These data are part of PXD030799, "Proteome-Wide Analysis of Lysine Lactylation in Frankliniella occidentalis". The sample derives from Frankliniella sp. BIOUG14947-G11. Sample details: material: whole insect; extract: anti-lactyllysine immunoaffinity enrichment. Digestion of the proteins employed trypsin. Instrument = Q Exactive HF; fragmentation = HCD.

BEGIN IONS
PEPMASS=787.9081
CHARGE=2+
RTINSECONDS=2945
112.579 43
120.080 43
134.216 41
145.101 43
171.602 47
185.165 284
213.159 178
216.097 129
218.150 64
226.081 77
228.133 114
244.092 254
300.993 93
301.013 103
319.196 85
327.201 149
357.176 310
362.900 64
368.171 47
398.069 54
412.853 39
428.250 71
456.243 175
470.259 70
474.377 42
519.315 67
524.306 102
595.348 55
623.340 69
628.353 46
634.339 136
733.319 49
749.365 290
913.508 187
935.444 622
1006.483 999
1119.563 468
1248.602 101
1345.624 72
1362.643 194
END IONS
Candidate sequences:
- VLNELAWDDK(lac)TAK	probable, 90%
PTMs: lactylation on K10
Formula: C70H111N17O24
Mass error: +1.8 ppm
Backbone bonds with an ion: 10 of 12
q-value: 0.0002
Protein match: Apolipophorins (LOC113210405, A0A9C6UD72)
Precursor neutral mass: 1573.802 Da
Stretches of unproven order: V1-L2, A12-K13
Explained peaks: 218.150 -> y2, 319.196 -> y3, 519.315 -> y4, 634.339 -> y5, 749.365 -> y6, 935.444 -> y7, 1006.483 -> y8, 1119.563 -> y9, 1248.602 -> y10, 1362.643 -> y11, 213.159 -> b2, 327.201 -> b3, 456.243 -> b4, 1345.624 -> y11-17, 623.340 -> b6-17, 185.165 -> a2, 428.250 -> a4, 216.097 -> internal NE-28, 226.081 -> internal NE-18, 228.133 -> internal LN, 244.092 -> internal NE, 357.176 -> internal LNE, 470.259 -> internal LNEL